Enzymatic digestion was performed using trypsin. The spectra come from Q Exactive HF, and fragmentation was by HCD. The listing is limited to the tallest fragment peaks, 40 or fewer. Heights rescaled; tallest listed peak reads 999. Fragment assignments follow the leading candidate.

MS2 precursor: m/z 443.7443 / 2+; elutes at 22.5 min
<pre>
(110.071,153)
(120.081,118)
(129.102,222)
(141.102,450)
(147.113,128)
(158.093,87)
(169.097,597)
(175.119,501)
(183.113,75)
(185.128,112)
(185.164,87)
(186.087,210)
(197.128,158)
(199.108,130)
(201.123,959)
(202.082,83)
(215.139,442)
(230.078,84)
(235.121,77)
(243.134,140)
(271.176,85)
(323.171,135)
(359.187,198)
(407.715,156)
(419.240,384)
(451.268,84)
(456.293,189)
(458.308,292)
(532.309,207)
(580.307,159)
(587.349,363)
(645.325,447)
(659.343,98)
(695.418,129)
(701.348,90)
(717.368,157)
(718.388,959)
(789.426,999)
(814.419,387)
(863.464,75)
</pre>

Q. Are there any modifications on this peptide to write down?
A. Modifications to report: none.

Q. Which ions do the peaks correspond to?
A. 141.102 [a2], 158.093 [y1-NH3], 169.097 [b2], 175.119 [y1], 271.176 [y2-NH3], 458.308 [y4], 587.349 [y5], 718.388 [y6], 789.426 [y7]

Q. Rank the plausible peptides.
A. {"PAMEAVIR": 0.99}

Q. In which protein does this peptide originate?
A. Protein Niban 2 (NIBAN2, A0AAA9RW37), residues 439 to 446.

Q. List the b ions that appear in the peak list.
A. b2.

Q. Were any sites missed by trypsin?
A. Count: 0.